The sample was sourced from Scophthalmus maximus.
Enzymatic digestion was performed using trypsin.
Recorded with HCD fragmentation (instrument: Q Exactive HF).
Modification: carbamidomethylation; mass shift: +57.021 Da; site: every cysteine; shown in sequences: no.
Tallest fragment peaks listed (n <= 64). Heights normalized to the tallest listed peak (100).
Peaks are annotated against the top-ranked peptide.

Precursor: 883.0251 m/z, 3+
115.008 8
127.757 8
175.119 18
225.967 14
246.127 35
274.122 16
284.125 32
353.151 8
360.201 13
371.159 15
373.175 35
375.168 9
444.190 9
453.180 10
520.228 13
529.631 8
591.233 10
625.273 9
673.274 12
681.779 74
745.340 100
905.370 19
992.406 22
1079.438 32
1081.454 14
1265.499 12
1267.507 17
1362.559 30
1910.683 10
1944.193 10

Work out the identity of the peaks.
y1 175.12
y3 360.20
y4 520.23
y6 745.34
y6++ 373.18
y7 905.37
y8 992.41
y9 1079.44
y11 1265.50
y12 1362.56
y12++ 681.78
b2 274.12
b3 375.17
b5 625.27
y12-NH3++ 673.27
b4-H2O 444.19
b11-H2O 1267.51
a2 246.13
internal PGE 284.13
internal SPGE 371.16

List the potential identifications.
1) CITSYWDQSGSPGESSCPQCGQR [0.99]

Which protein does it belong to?
Uncharacterized protein (LOC118314126, A0A8D3BEI7), residues 150 to 172; the same sequence is also encoded elsewhere (other genes: 12).

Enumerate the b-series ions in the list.
b2, b3 and b5.

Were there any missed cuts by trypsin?
There are none.